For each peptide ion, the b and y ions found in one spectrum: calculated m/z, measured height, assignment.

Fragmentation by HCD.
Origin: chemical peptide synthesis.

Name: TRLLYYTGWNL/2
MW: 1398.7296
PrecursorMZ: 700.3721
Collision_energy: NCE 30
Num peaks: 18
132.102 9 y1
246.145 63 y2
258.156 6 b2
371.240 8 b3
432.224 5 y3
456.253 3 b7^2+
484.324 32 b4
489.246 3 y4
577.803 4 b9^2+
590.293 4 y5
634.825 8 b10^2+
647.388 50 b5
753.357 4 y6
810.451 56 b6
911.499 47 b7
968.520 100 b8
1154.599 62 b9
1268.642 15 b10

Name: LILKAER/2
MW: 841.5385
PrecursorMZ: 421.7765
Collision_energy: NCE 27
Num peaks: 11
175.119 7 y1
227.175 46 b2
252.150 4 y4^2+
304.162 2 y2
308.692 37 y5^2+
340.259 2 b3
365.235 24 y6^2+
375.199 24 y3
503.294 38 y4
616.378 100 y5
729.462 6 y6

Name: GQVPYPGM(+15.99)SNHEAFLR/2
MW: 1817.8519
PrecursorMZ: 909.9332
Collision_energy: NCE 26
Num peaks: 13
175.119 4 y1
186.087 27 b2
285.156 14 b3
506.309 4 y4
545.272 4 b5
637.801 55 y11^2+
719.333 2 y12^2+
767.859 100 y13^2+
772.410 2 y6
817.393 12 y14^2+
973.485 2 y8
1274.595 22 y11
1534.711 12 y13

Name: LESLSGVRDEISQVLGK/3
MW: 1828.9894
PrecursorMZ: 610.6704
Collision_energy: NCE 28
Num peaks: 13
147.113 3 y1
204.134 6 y2
243.134 26 b2
317.218 5 y3
330.166 6 b3
416.287 2 y4
572.820 1 y10^2+
631.377 3 y6
650.865 9 y12^2+
694.381 25 y13^2+
750.923 10 y14^2+
794.439 100 y15^2+
858.960 23 y16^2+

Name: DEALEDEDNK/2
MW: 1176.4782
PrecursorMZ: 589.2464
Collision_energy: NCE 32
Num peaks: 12
147.113 8 y1
245.077 100 b2
261.156 19 y2
316.114 52 b3
376.183 9 y3
429.198 4 b4
505.225 11 y4
620.252 24 y5
673.268 2 b6
749.295 57 y6
862.379 45 y7
933.416 43 y8

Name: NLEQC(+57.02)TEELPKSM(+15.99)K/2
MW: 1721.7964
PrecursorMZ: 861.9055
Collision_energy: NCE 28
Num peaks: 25
147.113 7 y1
228.134 47 b2
294.148 8 y2
357.177 30 b3
381.180 28 y3
485.235 14 b4
509.275 4 y4
606.328 100 y5
619.791 4 y10^2+
645.266 12 b5
683.821 14 y11^2+
719.412 20 y6
748.342 35 y12^2+
804.884 9 y13^2+
848.455 20 y7
875.356 7 b7
977.497 16 y8
1004.399 17 b8
1078.545 22 y9
1117.483 15 b9
1238.576 36 y10
1342.631 3 b11
1366.634 21 y11
1429.663 3 b12
1495.677 16 y12

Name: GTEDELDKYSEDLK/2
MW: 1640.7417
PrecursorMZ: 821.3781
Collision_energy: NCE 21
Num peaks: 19
147.113 15 y1
260.197 100 y2
375.224 7 y3
532.189 6 b5
591.298 12 y5
620.309 16 y10^2+
645.273 6 b6
677.822 16 y11^2+
691.783 12 b12^2+
742.344 13 y12^2+
754.362 16 y6
760.300 20 b7
882.457 28 y7
997.484 16 y8
1051.458 6 b9
1110.568 14 y9
1267.532 6 b11
1382.559 64 b12
1495.643 16 b13

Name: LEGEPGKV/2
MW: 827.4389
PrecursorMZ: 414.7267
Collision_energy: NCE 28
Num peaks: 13
118.086 4 y1
243.134 41 b2
246.181 7 y2
300.155 7 b3
303.203 5 y3
356.187 2 b7^2+
400.255 100 y4
429.198 5 b4
529.298 2 y5
583.272 2 b6
586.320 64 y6
711.367 2 b7
715.362 41 y7

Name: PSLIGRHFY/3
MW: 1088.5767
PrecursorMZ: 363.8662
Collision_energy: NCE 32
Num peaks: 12
182.081 29 y1
185.092 13 b2
298.176 10 b3
329.150 15 y2
381.224 16 b7^2+
396.711 7 y6^2+
453.253 7 y7^2+
466.208 12 y3
496.769 9 y8^2+
624.383 15 b6
679.331 83 y5
792.415 100 y6

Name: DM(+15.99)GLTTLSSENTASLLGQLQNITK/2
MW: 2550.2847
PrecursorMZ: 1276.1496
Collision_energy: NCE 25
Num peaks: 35
248.160 18 y2
320.091 9 b3
361.245 5 y3
433.175 13 b4
475.287 21 y4
534.223 15 b5
603.346 29 y5
635.271 14 b6
716.430 34 y6
748.355 31 b7
835.387 16 b8
844.489 14 y7
901.510 100 y8
922.419 3 b9
1009.542 4 y19^2+
1014.594 56 y9
1051.461 5 b10
1060.066 10 y20^2+
1127.678 23 y10
1145.118 10 y22^2+
1165.504 10 b11
1214.710 47 y11
1218.636 5 y23^2+
1285.747 27 y12
1337.589 11 b13
1386.795 14 y13
1424.621 3 b14
1500.838 30 y14
1537.705 5 b15
1629.881 13 y15
1650.789 21 b16
1716.913 32 y16
1803.945 57 y17
1917.029 18 y18
1948.953 5 b19

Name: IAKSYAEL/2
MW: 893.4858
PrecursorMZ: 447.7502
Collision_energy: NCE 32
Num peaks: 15
132.102 100 y1
185.128 20 b2
261.145 6 y2
313.223 4 b3
317.682 3 b6^2+
332.182 4 y3
382.203 2 b7^2+
400.255 7 b4
495.245 2 y4
563.319 8 b5
582.277 2 y5
634.356 38 b6
710.372 37 y6
763.398 33 b7
781.409 47 y7

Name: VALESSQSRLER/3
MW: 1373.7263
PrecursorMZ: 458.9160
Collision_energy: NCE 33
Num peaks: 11
171.113 20 b2
175.119 22 y1
284.197 2 b3
304.162 1 y2
394.722 1 y6^2+
417.246 2 y3
438.238 6 y7^2+
481.754 46 y8^2+
546.276 46 y9^2+
602.818 100 y10^2+
638.336 73 y11^2+

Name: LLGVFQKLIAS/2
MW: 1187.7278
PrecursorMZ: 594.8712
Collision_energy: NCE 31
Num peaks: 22
106.050 19 y1
177.087 59 y2
227.175 100 b2
284.197 72 b3
290.171 4 y3
383.265 19 b4
393.747 6 b7^2+
403.742 8 y7^2+
450.289 14 b8^2+
530.334 4 b5
531.350 21 y5
538.329 3 y10^2+
658.392 7 b6
659.409 16 y6
786.487 82 b7
806.477 53 y7
899.571 66 b8
905.545 5 y8
962.567 50 y9
1012.655 26 b9
1075.651 4 y10
1083.693 4 b10

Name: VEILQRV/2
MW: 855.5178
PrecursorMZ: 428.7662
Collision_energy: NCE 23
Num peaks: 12
118.086 12 y1
229.118 100 b2
258.169 2 y4^2+
274.187 5 y2
314.711 4 y5^2+
342.202 12 b3
370.227 3 b6^2+
402.246 20 y3
515.330 39 y4
628.414 56 y5
739.446 2 b6
757.457 5 y6